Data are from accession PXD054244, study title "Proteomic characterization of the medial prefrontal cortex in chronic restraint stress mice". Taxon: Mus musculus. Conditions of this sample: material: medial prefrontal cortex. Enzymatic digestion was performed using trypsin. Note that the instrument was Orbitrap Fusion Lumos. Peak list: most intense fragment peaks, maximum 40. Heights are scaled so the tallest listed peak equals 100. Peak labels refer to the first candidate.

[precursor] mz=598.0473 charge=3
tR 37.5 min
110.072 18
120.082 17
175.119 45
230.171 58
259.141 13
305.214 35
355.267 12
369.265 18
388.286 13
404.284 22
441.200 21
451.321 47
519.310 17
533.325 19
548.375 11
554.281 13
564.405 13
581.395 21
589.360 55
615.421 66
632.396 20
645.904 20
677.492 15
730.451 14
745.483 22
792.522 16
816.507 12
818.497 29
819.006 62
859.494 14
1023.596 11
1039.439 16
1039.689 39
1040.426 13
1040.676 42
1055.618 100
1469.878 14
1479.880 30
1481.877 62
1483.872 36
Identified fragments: 175.12 y1, 259.14 y2-17, 305.21 intact tag, 369.27 b1^2, 441.20 PVED internal, 519.31 y9-18^2, 554.28 PVEDI internal, 589.36 b5^2, 615.42 y5, 645.90 b6^2, 730.45 y6, 859.49 y7, 1055.62 y9
Candidates: {"(tmtpro)-K(tmtpro)PVEDIILTR": "99%"}
Modifications: a TMTpro tag on the N-terminus and a TMTpro tag on K1; Theoretical neutral mass: 1791.1115 Da; Bond coverage: 6 of 9; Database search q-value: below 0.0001; Organism: Mus musculus; Residues the ladder does not order: P2-V3, I7-T9